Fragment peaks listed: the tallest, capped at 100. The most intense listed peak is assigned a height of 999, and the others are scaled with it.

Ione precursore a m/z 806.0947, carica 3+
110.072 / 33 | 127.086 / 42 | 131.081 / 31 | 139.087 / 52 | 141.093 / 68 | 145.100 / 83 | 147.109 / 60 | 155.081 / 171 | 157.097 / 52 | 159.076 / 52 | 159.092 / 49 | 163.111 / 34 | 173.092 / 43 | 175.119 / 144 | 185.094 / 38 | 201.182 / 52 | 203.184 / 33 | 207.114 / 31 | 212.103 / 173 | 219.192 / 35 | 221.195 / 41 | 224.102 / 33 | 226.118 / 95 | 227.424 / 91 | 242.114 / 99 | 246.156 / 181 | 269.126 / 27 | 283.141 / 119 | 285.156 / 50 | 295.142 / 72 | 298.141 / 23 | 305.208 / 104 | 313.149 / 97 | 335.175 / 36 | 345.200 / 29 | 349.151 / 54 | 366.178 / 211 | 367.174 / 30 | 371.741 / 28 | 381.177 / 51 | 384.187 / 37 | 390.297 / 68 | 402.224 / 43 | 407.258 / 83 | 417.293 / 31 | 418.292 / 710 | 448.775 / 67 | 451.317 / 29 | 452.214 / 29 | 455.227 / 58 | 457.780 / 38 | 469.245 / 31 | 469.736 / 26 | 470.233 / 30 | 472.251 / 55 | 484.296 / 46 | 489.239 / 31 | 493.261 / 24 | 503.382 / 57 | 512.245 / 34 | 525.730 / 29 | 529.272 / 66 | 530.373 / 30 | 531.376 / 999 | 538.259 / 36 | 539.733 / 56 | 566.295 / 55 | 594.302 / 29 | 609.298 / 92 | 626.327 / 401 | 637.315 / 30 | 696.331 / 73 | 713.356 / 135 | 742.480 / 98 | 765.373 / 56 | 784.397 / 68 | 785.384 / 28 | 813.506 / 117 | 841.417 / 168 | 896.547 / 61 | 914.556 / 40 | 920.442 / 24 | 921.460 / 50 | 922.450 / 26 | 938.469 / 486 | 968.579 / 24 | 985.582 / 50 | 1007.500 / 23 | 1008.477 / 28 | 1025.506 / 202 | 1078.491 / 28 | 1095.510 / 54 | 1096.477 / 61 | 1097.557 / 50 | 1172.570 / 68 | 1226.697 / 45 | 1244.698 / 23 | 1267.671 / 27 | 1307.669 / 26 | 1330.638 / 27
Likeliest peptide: (+304.21)-LIPNATATGTFSPGASPGPEAR [near certain]
Molecular formula: C99[13C]7H170N29[15N]O34; Monoisotopic mass: 2415.2701 Da; Error: -3.2 ppm; Intensity explained: 72%; Neutral mass: 2415.262 Da
What each peak is:
531.376  b2
418.292  b1
938.469  y10
626.327  y6
1025.506  y11
246.156  y2
212.103  internal PN
155.081  internal PG
841.417  y9
175.119  y1
713.356  y7
283.141  internal PNA
813.506  b5
242.114  internal SPG
742.480  b4
313.149  internal SPGA
226.118  internal PGA
609.298  y6-NH3
696.331  y7-NH3
1172.570  y12
784.397  y8
390.297  a1
529.272  y5
896.547  b6-H2O
455.227  y4-NH3
503.382  a2
472.251  y4
159.076  internal TG
157.097  internal SP-CO
381.177  internal PGPE
985.582  b7
921.460  y10-NH3
1226.697  b10-H2O
173.092  internal AT
127.086  internal PG-CO
914.556  b6
185.094  internal SP
384.187  y8-NH3 2+
512.245  y5-NH3
224.102  internal SPG-H2O
131.081  internal TG-CO
637.315  y13 2+
470.233  y10 2+ isotope
452.214  internal PGPEA
1008.477  y11-NH3
1330.638  y14
469.736  y10 2+
920.442  y10-H2O
968.579  b7-NH3
1244.698  b10
298.141  internal PEA
1007.500  y11-H2O

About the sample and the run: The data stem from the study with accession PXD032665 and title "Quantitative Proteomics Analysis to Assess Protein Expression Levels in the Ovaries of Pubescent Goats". Sample source (organism): Capra hircus. The sample: strain: Anhui white goat; material: ovary; itraq mix: prepubertal and pubertal ovaries. Digestion enzyme: trypsin. The mass spectrometer used for acquisition was Q Exactive HF.